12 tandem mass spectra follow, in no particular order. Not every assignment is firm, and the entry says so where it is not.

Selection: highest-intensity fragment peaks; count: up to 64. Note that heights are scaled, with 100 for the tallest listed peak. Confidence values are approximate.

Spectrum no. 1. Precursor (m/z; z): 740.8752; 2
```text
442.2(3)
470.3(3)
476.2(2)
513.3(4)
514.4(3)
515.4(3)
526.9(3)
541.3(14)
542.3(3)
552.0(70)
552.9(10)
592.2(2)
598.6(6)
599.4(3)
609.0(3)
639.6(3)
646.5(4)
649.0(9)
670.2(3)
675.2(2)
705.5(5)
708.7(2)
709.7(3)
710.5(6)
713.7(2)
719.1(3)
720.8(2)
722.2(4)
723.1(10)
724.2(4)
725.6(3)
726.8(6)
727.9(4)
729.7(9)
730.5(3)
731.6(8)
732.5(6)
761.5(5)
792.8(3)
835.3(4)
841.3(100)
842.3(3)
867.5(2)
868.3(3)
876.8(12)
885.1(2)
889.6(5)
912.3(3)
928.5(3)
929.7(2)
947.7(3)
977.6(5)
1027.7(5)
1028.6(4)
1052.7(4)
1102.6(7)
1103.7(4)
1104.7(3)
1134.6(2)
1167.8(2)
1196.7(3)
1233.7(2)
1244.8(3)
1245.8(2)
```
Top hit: ALEDYKDAVEVTK, 90%
Protein: Uncharacterized protein (CHLRE_06g278178v5, A8J920); Residues: 42-54; Species: Chlamydomonas reinhardtii; Stretches of unproven order: A1-L2, A8-V9, T12-K13
Ions assigned: {"476.2": "y4+", "646.5": "y6+ +AV", "761.5": "y7+ +D", "1052.7": "y9+ +YK", "1167.8": "y10+ +D", "649.0": "y11++ +E", "592.2": "b5+", "835.3": "b7+ +KD", "1134.6": "b10+ +AVE", "1233.7": "b11+ +V", "731.6": "prec-H2O++"}

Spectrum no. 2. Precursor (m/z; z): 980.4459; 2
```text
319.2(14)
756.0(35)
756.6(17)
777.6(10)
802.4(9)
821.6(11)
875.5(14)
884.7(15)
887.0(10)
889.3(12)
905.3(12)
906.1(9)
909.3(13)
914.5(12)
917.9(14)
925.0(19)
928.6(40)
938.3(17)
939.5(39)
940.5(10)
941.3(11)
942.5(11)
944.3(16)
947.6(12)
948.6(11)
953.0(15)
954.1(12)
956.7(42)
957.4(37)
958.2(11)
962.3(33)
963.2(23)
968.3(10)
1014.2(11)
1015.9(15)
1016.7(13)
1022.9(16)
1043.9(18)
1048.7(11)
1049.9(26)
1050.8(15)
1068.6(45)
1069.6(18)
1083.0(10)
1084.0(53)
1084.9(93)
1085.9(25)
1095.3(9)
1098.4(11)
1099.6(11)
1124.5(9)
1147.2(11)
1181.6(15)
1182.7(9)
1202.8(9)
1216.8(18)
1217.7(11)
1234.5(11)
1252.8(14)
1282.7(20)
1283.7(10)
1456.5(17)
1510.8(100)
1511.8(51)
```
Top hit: NFGMPMTIEPVYFEER, 90%
Protein: Uncharacterized protein (CHLRE_01g054850v5, A0A2K3E8A6); Residues: 114-129; Species: Chlamydomonas reinhardtii; Stretches of unproven order: N1-G3, P5-M6, P10-R16
Ions assigned: {"939.5": "y7+", "1068.6": "y8+ +E", "1181.6": "y9+ +I", "1282.7": "y10+ +T", "1510.8": "y12+ +PM", "756.0": "y12++", "821.6": "y13++ +M", "319.2": "b3+ +NFG", "875.5": "b8-NH3+", "940.5": "y7+ M+1", "1069.6": "y8+ M+1", "1182.7": "y9+ M+1", "1283.7": "y10+ M+1", "1511.8": "y12+ M+1"}

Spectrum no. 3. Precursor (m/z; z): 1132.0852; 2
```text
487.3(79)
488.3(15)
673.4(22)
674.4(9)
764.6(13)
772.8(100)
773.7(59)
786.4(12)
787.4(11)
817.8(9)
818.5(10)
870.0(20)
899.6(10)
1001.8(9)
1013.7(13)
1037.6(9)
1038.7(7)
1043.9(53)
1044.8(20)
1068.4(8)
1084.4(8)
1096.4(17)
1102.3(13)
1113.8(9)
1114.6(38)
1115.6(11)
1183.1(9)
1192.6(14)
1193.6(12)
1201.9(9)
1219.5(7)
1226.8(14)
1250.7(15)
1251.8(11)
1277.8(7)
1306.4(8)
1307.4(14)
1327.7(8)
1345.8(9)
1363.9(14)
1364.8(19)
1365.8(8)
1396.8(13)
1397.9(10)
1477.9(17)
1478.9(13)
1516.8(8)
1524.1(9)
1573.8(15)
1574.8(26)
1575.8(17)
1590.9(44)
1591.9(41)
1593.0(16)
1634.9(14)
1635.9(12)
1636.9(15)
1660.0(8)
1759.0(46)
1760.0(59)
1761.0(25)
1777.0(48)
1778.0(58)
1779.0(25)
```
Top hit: LIEALC[Carbamidomethyl]AEHNVNLISVPENK, 90%
Protein: 40S ribosomal protein S12 (CHLRE_04g214503v5, A8J9T0); Residues: 73-92; Species: Chlamydomonas reinhardtii; Stretches of unproven order: L1-E8, N10-V11, S15-V16, P17-K20
Ions assigned: {"487.3": "y4+", "673.4": "y6+ +SV", "786.4": "y7+ +I", "899.6": "y8+ +L", "1013.7": "y9+ +N", "1226.8": "y11+ +NV", "1363.9": "y12+ +H", "1037.6": "b9+", "1250.7": "b11+ +NV", "1364.8": "b12+ +N", "1477.9": "b13+ +L", "1590.9": "b14+ +I", "1777.0": "b16+ +SV", "1345.8": "y12-H2O+", "1573.8": "b14-NH3+", "1660.0": "b15-H2O+", "1759.0": "b16-H2O+", "488.3": "y4+ M+1", "674.4": "y6+ M+1", "1251.8": "b11+ M+1", "1365.8": "b12+ M+1", "1478.9": "b13+ M+1", "1591.9": "b14+ M+1", "1778.0": "b16+ M+1"}

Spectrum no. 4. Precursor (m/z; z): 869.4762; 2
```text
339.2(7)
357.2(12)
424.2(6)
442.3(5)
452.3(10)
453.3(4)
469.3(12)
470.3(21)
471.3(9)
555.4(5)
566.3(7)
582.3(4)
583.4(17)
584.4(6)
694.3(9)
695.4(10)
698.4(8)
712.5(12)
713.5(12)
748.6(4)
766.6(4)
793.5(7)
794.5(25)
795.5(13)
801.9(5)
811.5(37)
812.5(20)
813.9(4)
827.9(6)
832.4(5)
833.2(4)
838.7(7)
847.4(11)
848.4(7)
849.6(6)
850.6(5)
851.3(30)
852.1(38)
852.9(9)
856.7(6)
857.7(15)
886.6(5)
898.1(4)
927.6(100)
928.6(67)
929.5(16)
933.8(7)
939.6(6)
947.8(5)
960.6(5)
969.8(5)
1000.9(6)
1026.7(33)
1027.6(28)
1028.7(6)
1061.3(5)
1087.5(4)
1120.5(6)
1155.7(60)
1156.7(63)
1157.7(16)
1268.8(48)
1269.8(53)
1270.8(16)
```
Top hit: ELNIIEVPTFIFFR, 99%
Protein: Thioredoxin domain-containing protein (CHLRE_14g624201v5, A0A2K3CY77); Residues: 311-324; Species: Chlamydomonas reinhardtii; Stretches of unproven order: E1-L2, P8-F10, F12-R14
Ions assigned: {"469.3": "y3+ +FFR", "582.3": "y4+ +I", "927.6": "y7+ +PTF", "1026.7": "y8+ +V", "1155.7": "y9+ +E", "1268.8": "y10+ +I", "748.6": "y12++ +NI", "357.2": "b3+ +ELN", "470.3": "b4+ +I", "583.4": "b5+ +I", "712.5": "b6+ +E", "811.5": "b7+ +V", "1156.7": "b10+ +PTF", "1269.8": "b11+ +I", "339.2": "b3-H2O+", "566.3": "b5-NH3+", "694.3": "b6-H2O+", "695.4": "b6-NH3+", "793.5": "b7-H2O+", "794.5": "b7-NH3+", "442.3": "a4+", "555.4": "a5+", "452.3": "b4-H2O+ or y3-NH3+", "471.3": "b4+ M+1", "584.4": "b5+ M+1", "795.5": "b7-NH3+ M+1", "928.6": "y7+ M+1", "1157.7": "b10+ M+1", "1270.8": "b11+ M+1"}

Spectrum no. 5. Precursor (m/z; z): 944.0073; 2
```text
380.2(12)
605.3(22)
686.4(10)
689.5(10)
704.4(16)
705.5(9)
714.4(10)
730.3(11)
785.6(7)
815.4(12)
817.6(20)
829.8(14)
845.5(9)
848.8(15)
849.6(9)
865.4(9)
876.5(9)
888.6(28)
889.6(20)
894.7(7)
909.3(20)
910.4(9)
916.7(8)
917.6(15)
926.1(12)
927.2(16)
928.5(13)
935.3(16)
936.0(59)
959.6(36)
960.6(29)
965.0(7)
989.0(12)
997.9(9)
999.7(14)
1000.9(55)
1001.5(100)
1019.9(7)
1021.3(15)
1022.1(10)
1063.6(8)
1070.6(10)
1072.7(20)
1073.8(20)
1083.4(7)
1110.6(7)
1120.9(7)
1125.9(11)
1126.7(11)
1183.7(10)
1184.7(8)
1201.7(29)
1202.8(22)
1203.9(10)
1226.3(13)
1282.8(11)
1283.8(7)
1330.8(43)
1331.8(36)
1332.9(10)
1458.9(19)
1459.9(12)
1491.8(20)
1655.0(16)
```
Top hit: ASAAQKEEIAALVTELSR, 99%
Protein: Plastid lipid-associated protein/fibrillin conserved domain-containing protein (CHLRE_07g325736v5, A0A2K3DJF7); Residues: 88-105; Species: Chlamydomonas reinhardtii; Stretches of unproven order: A1-A3, A4-Q5, T14-R18
Ions assigned: {"605.3": "y5+", "704.4": "y6+ +V", "817.6": "y7+ +L", "888.6": "y8+ +A", "959.6": "y9+ +A", "1072.7": "y10+ +I", "1201.7": "y11+ +E", "1330.8": "y12+ +E", "1458.9": "y13+ +K", "829.8": "y15++ +AQ", "686.4": "b7+", "815.4": "b8+ +E", "928.5": "b9+ +I", "999.7": "b10+ +A", "1070.6": "b11+ +A", "1183.7": "b12+ +L", "1282.8": "b13+ +V", "935.3": "prec-H2O++", "936.0": "prec-NH3++", "705.5": "y6+ M+1", "889.6": "y8+ M+1", "1202.8": "y11+ M+1", "1283.8": "b13+ M+1", "1331.8": "y12+ M+1", "1459.9": "y13+ M+1"}

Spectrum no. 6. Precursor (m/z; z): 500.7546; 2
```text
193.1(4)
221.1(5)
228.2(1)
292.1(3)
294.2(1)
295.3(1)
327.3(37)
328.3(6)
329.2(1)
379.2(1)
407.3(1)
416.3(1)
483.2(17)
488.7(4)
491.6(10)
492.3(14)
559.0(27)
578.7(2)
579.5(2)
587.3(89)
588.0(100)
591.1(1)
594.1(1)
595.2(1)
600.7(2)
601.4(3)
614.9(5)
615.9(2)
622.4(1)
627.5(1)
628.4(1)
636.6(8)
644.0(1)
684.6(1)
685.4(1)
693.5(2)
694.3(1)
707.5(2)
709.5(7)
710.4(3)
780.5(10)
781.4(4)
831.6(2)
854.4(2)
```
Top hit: GYASSQIFK, 90%
Protein: Vesicle-fusing ATPase (CHLRE_10g461250v5, A8I175); Residues: 183-191; Species: Chlamydomonas reinhardtii; Stretches of unproven order: G1-Y2, S4-K9
Ions assigned: {"709.5": "y6+", "780.5": "y7+ +A", "221.1": "b2+ +GY", "292.1": "b3+ +A", "193.1": "a2+", "491.6": "prec-H2O++", "710.4": "y6+ M+1", "781.4": "y7+ M+1"}

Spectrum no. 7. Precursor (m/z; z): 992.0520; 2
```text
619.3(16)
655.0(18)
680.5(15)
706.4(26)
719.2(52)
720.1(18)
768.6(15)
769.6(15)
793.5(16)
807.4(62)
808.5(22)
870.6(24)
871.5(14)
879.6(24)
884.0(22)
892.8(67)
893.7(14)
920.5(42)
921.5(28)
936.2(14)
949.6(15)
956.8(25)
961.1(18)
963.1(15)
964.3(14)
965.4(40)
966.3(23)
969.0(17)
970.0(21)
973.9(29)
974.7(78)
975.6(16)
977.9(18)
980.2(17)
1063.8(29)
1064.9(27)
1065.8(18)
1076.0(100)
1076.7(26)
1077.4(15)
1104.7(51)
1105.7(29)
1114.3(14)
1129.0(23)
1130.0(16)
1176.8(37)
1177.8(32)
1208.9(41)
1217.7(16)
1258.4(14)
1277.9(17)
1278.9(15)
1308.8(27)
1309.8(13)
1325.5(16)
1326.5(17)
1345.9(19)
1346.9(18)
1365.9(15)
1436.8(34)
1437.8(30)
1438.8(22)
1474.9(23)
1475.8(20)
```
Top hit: AKPLVEQLIAITSGTDAGAK, 99%
Protein: Plastid lipid-associated protein/fibrillin conserved domain-containing protein (CHLRE_07g325736v5, A0A2K3DJF7); Residues: 68-87; Species: Chlamydomonas reinhardtii; Stretches of unproven order: P3-V5, I9-A10, G14-K20
Ions assigned: {"619.3": "y7+", "706.4": "y8+ +S", "807.4": "y9+ +T", "920.5": "y10+ +I", "1104.7": "y12+ +IA", "1217.7": "y13+ +L", "1345.9": "y14+ +Q", "1474.9": "y15+ +E", "892.8": "y18++ +PLV", "956.8": "y19++ +K", "879.6": "b8+", "1063.8": "b10+ +IA", "1176.8": "b11+ +I", "1277.9": "b12+ +T", "974.7": "b9-H2O+", "808.5": "y9+ M+1", "921.5": "y10+ M+1", "1105.7": "y12+ M+1", "1177.8": "b11+ M+1", "1278.9": "b12+ M+1", "1475.8": "y15+ M+1"}

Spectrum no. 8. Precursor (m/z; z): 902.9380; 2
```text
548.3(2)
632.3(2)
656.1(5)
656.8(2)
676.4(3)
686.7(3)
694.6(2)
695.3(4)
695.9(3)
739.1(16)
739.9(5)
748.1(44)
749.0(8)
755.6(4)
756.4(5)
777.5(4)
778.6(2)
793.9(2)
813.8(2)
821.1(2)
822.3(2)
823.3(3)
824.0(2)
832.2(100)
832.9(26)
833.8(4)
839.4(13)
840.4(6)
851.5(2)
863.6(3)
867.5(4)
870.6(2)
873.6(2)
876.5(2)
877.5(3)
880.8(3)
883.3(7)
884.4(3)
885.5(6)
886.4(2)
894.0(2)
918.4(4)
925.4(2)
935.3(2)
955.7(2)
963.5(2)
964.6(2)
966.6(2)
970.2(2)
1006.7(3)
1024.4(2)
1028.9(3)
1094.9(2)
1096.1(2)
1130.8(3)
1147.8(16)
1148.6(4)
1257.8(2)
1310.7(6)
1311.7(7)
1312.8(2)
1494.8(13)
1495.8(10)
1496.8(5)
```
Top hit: AAPAPSPYSSVTGATASGGR, 99%
Protein: Uncharacterized protein (CHLRE_11g467701v5, A0A2K3D7R6); Residues: 575-594; Species: Chlamydomonas reinhardtii; Stretches of unproven order: P3-A4, P5-S6, P7-Y8, S9-V11, G13-A14, T15-R20
Ions assigned: {"548.3": "y6+", "676.4": "y8+ +GA", "777.5": "y9+ +T", "1310.7": "y14+", "656.1": "y14++", "1494.8": "y16+ +PS", "748.1": "y16++", "832.2": "y18++ +PA", "867.5": "y19++ +A", "755.6": "b8+", "739.1": "y16-H2O++", "894.0": "prec-H2O++", "778.6": "y9+ M+1", "1495.8": "y16+ M+1"}

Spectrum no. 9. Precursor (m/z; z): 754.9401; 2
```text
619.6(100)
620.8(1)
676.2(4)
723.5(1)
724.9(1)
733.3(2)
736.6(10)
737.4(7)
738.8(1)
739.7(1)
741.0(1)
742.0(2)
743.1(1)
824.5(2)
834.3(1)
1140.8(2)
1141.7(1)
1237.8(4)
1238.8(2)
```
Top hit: TGLPPPLLTLFSPR, 90%
Protein: Uncharacterized protein (CHLRE_16g656250v5, A8J8G5); Residues: 31-44; Species: Chlamydomonas reinhardtii; Stretches of unproven order: T1-G2, L3-P4, P5-R14
Ions assigned: {"1140.8": "y10+", "676.2": "y12++ +LP", "619.6": "y11++ or y5+", "1141.7": "y10+ M+1"}

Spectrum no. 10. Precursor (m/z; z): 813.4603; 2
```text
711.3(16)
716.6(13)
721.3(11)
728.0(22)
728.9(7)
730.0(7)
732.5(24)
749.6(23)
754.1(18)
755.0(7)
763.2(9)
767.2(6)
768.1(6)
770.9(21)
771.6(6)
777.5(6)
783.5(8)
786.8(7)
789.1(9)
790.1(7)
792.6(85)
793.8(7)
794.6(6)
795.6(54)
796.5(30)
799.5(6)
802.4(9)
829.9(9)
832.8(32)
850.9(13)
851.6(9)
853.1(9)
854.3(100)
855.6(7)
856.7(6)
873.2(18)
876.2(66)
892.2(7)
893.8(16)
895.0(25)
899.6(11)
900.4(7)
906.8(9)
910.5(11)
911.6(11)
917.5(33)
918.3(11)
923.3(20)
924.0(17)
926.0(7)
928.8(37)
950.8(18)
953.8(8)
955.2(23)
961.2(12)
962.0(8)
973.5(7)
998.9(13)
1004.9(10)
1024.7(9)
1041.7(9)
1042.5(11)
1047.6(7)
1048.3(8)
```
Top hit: VEVLEQLVSALQAAR, 60%
Ions assigned: {"716.6": "y7+", "928.8": "y9+ +LV", "910.5": "b8+"}

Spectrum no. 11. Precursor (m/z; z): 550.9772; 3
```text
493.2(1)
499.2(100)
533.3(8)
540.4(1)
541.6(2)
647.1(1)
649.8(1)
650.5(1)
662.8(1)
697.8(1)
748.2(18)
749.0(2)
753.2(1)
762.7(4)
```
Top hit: GVPVKKPEDAGQAQVK, 60%
Ions assigned: {"748.2": "y14++", "499.2": "y14+++"}

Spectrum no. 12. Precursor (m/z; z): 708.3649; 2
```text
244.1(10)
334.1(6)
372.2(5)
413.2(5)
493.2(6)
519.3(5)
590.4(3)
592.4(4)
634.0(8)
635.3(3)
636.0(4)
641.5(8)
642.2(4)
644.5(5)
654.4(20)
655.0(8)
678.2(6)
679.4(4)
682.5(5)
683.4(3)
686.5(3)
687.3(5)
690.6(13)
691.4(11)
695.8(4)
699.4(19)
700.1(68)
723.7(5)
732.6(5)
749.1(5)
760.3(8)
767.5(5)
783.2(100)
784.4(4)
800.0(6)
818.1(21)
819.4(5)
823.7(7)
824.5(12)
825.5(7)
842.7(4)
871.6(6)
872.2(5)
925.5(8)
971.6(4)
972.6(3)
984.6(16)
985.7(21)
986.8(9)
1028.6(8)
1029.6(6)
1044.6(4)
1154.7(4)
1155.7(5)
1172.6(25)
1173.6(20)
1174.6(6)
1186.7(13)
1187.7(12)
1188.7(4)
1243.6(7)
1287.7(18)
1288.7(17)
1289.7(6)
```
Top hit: KTGTGFSFAFGAPK, 99%
Protein: Uncharacterized protein (CHLRE_02g081250v5, A0A2K3E0L8); Residues: 385-398; Species: Chlamydomonas reinhardtii; Stretches of unproven order: G3-T4, G11-A12, P13-K14
Ions assigned: {"244.1": "y2+ +PK", "372.2": "y4+ +GA", "519.3": "y5+ +F", "590.4": "y6+ +A", "824.5": "y8+ +SF", "971.6": "y9+ +F", "1028.6": "y10+ +G", "1186.7": "y12+ +GT", "1287.7": "y13+ +T", "644.5": "y13++", "592.4": "b6+", "679.4": "b7+ +S", "1044.6": "b10+ +FAF", "1172.6": "b12+ +GA", "1154.7": "b12-H2O+", "1155.7": "b12-NH3+", "699.4": "prec-H2O++", "825.5": "y8+ M+1", "972.6": "y9+ M+1", "1029.6": "y10+ M+1", "1173.6": "b12+ M+1", "1187.7": "y12+ M+1", "1288.7": "y13+ M+1"}

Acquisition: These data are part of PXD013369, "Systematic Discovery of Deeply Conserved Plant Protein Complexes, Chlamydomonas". Taxonomy: Chlamydomonas reinhardtii. Conditions of this sample: run type: fraction series; strain: UTEX 2337 (cell wall-less); material: whole cells; extract: nuclear extract (CelLytic PN kit); method: size exclusion fractionation (BioSep-SEC-s4000), Orbitrap Fusion; fraction: 34. Digestion protease: trypsin. The fragment scans are low resolution (about ±0.5 m/z).